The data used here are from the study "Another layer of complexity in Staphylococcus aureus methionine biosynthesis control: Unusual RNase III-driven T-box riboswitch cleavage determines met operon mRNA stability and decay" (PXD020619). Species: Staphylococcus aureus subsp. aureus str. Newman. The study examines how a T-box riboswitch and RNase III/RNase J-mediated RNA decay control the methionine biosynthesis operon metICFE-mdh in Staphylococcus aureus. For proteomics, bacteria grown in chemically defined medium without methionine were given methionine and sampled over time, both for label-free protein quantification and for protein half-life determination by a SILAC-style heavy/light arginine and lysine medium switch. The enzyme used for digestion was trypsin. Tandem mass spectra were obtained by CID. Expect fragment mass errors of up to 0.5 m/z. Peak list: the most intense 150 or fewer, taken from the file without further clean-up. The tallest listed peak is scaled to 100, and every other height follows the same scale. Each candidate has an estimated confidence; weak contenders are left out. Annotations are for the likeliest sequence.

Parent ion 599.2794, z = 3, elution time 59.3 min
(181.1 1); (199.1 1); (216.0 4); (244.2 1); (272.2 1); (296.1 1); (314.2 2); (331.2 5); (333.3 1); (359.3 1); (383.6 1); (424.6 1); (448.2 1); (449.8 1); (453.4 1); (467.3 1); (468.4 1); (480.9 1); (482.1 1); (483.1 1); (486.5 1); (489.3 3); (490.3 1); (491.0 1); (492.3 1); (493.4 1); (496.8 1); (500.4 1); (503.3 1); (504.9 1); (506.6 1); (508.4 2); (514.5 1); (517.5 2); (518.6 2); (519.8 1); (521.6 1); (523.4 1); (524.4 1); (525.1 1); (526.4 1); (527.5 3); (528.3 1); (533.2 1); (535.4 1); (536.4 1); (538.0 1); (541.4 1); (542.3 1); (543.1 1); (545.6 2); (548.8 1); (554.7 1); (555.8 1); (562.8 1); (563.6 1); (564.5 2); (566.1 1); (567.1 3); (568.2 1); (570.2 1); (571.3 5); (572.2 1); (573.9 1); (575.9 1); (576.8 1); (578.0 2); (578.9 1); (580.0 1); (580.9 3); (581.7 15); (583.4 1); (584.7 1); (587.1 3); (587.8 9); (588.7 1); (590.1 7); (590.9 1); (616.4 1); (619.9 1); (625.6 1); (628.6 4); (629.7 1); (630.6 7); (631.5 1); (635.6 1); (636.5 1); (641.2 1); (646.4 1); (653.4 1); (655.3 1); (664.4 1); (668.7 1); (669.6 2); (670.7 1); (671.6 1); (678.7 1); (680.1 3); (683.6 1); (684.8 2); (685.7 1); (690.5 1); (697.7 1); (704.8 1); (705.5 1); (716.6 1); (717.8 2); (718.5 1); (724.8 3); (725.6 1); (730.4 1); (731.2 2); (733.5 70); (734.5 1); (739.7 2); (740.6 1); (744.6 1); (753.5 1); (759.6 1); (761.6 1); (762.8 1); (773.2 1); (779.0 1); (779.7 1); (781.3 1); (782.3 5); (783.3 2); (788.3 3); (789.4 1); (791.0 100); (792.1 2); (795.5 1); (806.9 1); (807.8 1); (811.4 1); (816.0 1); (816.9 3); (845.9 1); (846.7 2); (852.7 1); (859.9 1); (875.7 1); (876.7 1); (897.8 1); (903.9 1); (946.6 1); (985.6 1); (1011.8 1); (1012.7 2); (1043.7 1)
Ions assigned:
571.3  y10++
628.6  y11++ +N
684.8  y12++ +I
733.5  y13++ +P
489.3  y13+++
791.0  y14++ +D
216.0  b2 +SQ
331.2  b3 +D
314.2  b3-NH3
Possible sequences:
1. SQDPINGVSHSEWSSR[Label:13C(6)15N(4)], probability 0.99
Molecular formula: C68[13C]6H112N20[15N]4O28
Error: +0.2 ppm
Bond coverage: 5 of 15